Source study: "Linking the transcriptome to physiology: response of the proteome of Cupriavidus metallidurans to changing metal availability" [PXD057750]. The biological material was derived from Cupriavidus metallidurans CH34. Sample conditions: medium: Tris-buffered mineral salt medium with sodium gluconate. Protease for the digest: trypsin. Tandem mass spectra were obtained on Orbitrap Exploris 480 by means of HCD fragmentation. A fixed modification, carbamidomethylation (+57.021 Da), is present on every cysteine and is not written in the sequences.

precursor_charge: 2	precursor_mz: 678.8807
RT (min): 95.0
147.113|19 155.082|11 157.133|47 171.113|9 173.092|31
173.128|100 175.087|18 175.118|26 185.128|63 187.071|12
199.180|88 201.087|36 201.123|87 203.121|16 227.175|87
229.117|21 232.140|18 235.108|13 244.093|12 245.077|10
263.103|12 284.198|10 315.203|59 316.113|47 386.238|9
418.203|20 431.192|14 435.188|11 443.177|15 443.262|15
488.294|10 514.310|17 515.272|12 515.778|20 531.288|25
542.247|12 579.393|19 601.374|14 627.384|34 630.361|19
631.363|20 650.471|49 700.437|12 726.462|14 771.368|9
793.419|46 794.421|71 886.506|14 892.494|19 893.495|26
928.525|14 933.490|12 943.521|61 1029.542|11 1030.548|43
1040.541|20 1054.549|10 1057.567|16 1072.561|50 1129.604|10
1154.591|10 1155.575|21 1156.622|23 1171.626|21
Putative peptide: ALVEGGEVIEALR picked at isotope +1
Est. probability: 90%
Formula: C59H102N16O20 | Theoretical neutral mass: 1354.7456 Da | Explained intensity: 20% | Cleavages seen: 7 of 12
Ions assigned:
147.113|19(?) 155.082|11(?) 157.133|47(a2) 171.113|9(?) 173.092|31(?)
173.128|100(?) 175.087|18(?) 175.118|26(y1) 185.128|63(b2) 187.071|12(?)
199.180|88(?) 201.087|36(?) 201.123|87(?) 203.121|16(?) 227.175|87(?)
229.117|21(?) 232.140|18(?) 235.108|13(?) 244.093|12(?) 245.077|10(?)
263.103|12(?) 284.198|10(b3) 315.203|59(?) 316.113|47(?) 386.238|9(?)
418.203|20(?) 431.192|14(?) 435.188|11(?) 443.177|15(?) 443.262|15(?)
488.294|10(?) 514.310|17(?) 515.272|12(?) 515.778|20(?) 531.288|25(?)
542.247|12(?) 579.393|19(?) 601.374|14(y5) 627.384|34(?) 630.361|19(?)
631.363|20(?) 650.471|49(?) 700.437|12(y6) 726.462|14(?) 771.368|9(?)
793.419|46(?) 794.421|71(?) 886.506|14(y8) 892.494|19(?) 893.495|26(?)
928.525|14(?) 933.490|12(?) 943.521|61(y9) 1029.542|11(?) 1030.548|43(?)
1040.541|20(?) 1054.549|10(y10-18) 1057.567|16(?) 1072.561|50(y10) 1129.604|10(?)
1154.591|10(y11-17) 1155.575|21(?) 1156.622|23(?) 1171.626|21(y11)